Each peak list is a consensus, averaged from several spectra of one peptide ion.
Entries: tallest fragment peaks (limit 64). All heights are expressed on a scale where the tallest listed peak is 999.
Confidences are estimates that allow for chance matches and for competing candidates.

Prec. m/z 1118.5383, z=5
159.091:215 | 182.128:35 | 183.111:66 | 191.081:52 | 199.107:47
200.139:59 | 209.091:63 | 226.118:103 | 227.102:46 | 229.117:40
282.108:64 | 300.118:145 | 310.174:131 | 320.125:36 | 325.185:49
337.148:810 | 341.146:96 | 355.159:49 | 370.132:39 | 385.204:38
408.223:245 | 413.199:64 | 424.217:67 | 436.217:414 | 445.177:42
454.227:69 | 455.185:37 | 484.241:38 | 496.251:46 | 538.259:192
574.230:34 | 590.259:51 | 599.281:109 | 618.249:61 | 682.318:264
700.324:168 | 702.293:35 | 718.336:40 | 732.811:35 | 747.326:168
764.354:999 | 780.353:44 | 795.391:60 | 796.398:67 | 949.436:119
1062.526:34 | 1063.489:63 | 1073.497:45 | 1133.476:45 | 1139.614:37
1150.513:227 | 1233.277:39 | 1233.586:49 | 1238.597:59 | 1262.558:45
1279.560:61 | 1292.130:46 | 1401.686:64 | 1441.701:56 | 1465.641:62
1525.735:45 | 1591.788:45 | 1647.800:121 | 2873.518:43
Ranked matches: {"EPQVYTLPPSREEM(+15.99)TKNQVSLTC(+57.02)LVKGFYPSDIAVEWESNGQPENNYK": "uncertain, 40%", "EPQVYTLPPSREEMTKNQVSLTC(+57.02)LVKGFYP(+15.99)SDIAVEWESNGQPENNYK": "outside chance, 20%", "EPQVYTLPPSREEMTKNQVSLTC(+57.02)LVKGFYPSDIAVEW(+15.99)ESNGQPENNYK": "outside chance, 20%", "other": "outside chance, 20%"}
The doubt is over which residue is modified.
Peak labels for the leading candidate:
| m/z | ion |
|---|---|
| 159.09 | Imm-W |
| 199.11 | a2 |
| 209.09 | b2-H2O |
| 226.12 | int PQ |
| 227.10 | b2 |
| 229.12 | int DI |
| 282.11 | int PSD-H2O |
| 300.12 | int PSD |
| 310.17 | y2 |
| 325.19 | int PQV |
| 337.15 | b3-H2O |
| 341.15 | int PEN |
| 355.16 | b3 |
| 413.20 | int PSDI |
| 424.22 | y3 |
| 436.22 | b4-H2O |
| 445.18 | int EWE |
| 454.23 | b4 |
| 455.19 | int PENN |
| 484.24 | int PSDIA |
| 496.25 | int KGFY |
| 538.26 | y4 |
| 599.28 | b5-H2O |
| 618.25 | int PENNY |
| 700.32 | b6-H2O |
| 718.34 | b6 |
| 747.33 | y6-NH3 |
| 764.35 | y6 |
| 949.44 | y8 |
| 1133.48 | y10-NH3 |
| 1150.51 | y10 |
| 1279.56 | y11 |
| 1465.64 | y12 |

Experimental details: How were the ions fragmented? By HCD.